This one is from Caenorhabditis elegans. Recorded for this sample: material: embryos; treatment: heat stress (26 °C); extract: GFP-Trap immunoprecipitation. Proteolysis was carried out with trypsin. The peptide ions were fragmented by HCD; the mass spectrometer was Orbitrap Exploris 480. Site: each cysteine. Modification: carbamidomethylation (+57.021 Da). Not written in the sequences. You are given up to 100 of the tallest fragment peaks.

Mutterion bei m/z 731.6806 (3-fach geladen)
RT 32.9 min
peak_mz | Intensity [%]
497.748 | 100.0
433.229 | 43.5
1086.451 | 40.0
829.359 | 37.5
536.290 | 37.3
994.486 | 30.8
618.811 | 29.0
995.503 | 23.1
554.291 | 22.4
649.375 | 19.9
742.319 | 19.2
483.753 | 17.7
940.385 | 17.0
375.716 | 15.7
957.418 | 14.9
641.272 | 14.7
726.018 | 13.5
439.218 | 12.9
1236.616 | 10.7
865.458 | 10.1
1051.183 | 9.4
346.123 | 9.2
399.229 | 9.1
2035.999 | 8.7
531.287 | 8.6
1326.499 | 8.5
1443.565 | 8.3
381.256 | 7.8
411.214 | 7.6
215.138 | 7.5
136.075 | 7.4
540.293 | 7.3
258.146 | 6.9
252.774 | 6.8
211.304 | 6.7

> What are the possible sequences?
RIEHITDEIEQSTSDYEK
Reliability: 0.99

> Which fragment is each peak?
Y immonium 136.075, int IT 215.138, y2-H2O 258.146, int TDE 346.123, b6²⁺ 375.716, b3 399.229, b7²⁺ 433.229, y3 439.218, b8²⁺ 497.748, b4 536.290, b9²⁺ 554.291, b10²⁺ 618.811, y5 641.272, b5 649.375, y6 742.319, y7 829.359, b7 865.458, y8-NH3 940.385, y8 957.418, b8 994.486, y9 1086.451, b10 1236.616